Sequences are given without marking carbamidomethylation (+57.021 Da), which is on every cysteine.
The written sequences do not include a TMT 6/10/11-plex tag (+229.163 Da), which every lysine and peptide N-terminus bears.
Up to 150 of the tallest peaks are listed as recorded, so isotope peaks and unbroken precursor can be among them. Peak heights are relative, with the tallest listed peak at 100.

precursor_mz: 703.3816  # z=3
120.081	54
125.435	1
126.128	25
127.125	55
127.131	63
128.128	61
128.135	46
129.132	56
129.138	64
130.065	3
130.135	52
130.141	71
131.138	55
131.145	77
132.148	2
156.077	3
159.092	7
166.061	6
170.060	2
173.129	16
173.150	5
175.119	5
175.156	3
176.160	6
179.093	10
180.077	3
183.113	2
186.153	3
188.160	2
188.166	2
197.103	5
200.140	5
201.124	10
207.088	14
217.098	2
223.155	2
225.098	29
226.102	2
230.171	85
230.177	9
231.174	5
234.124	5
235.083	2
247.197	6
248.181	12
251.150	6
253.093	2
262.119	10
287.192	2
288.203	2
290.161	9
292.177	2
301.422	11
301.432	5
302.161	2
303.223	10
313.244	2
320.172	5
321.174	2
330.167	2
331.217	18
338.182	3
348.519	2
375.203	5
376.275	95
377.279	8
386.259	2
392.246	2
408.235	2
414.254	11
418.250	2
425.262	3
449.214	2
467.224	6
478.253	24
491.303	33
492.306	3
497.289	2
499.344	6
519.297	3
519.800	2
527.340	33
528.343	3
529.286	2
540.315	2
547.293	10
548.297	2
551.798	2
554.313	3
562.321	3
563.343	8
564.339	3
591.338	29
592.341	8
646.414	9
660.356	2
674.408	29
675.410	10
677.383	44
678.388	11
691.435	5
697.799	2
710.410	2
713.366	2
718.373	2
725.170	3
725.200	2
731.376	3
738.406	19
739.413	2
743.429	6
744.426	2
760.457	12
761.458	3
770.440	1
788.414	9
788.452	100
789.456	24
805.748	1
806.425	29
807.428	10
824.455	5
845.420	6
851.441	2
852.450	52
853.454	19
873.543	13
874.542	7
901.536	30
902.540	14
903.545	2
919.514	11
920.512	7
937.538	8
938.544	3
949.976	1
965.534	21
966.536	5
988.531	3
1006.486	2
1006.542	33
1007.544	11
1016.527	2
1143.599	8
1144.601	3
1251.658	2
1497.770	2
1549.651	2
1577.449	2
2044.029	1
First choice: TM(ox)LFNIHSLEWDK
Confidence: almost certain, 99%
Could also be: none close
Modifications: oxidation on M2; Formula: C91[13C]8H152N20[15N]2O26S; Calculated monoisotopic mass: 2107.1178 Da; Precursor error: +2.5 ppm; Cleavages seen: 12 of 12; Measured neutral mass: 2107.123 Da
Marked peaks:
120.081 immonium F
126.128 reporter
127.125 reporter
127.131 reporter
128.128 reporter
128.135 reporter
129.132 reporter
129.138 reporter
130.135 reporter
130.141 reporter
131.138 reporter
131.145 reporter
132.148 reporter 13C
159.092 immonium W
173.129 SL-CO internal
183.113 SL-H2O internal
197.103 HS-CO internal
201.124 SL internal
207.088 HS-H2O internal
223.155 IH-CO internal
225.098 HS internal
226.102 HS internal 13C
230.171 cleaved tag
231.174 cleaved tag 13C
234.124 FN-CO internal
251.150 IH internal
262.119 FN internal
303.223 a1
320.172 IHS-H2O internal
321.174 IHS-H2O internal 13C
330.167 SLE internal
331.217 b1
338.182 IHS internal
375.203 LFN internal
376.275 y1
377.279 y1 13C
414.254 b2-CH4SO
467.224 HSLE internal
478.253 b2
491.303 y2
492.306 y2 13C
527.340 b3-CH4SO
528.343 b3-CH4SO 13C
551.798 b7++
563.343 a3
591.338 b3
592.341 b3 13C
660.356 y3-NH3
674.408 b4-CH4SO
677.383 y3
678.388 y3 13C
710.410 a4
738.406 b4
739.413 b4 13C
788.414 y4-H2O
788.452 b5-CH4SO
789.456 b5-CH4SO 13C
806.425 y4
807.428 y4 13C
824.455 a5
852.450 b5
853.454 b5 13C
901.536 b6-CH4SO
902.540 b6-CH4SO 13C
903.545 b6-CH4SO 13C2
919.514 y5
920.512 y5 13C
937.538 a6
938.544 a6 13C
965.534 b6
966.536 b6 13C
988.531 y6-H2O
1006.542 y6
1007.544 y6 13C
1143.599 y7
1144.601 y7 13C
Probably mixed in: TSEPSNLSISDFSGIQDELHHLR, 4+, precursor 703.61. Ions: y1 175.119, y2 288.203, b2 418.250, y3 425.262, b3 547.293, y4 562.321, y5 675.410, b5 731.376, b6 845.420

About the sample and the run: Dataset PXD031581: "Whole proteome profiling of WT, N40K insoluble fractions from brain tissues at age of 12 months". The sample originates from Mus musculus. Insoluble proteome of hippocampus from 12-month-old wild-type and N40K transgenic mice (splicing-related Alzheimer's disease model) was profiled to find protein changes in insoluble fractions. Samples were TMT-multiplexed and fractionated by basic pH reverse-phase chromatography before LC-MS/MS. Sample conditions: run type: fraction series; material: hippocampus; time: 12 months of age; extract: RIPA-insoluble fraction (8 M urea, 2% SDS); tmt mix: wild type and N40K transgenic; fraction: 36. The protease used was trypsin. Data were collected with HCD fragmentation on Q Exactive HF.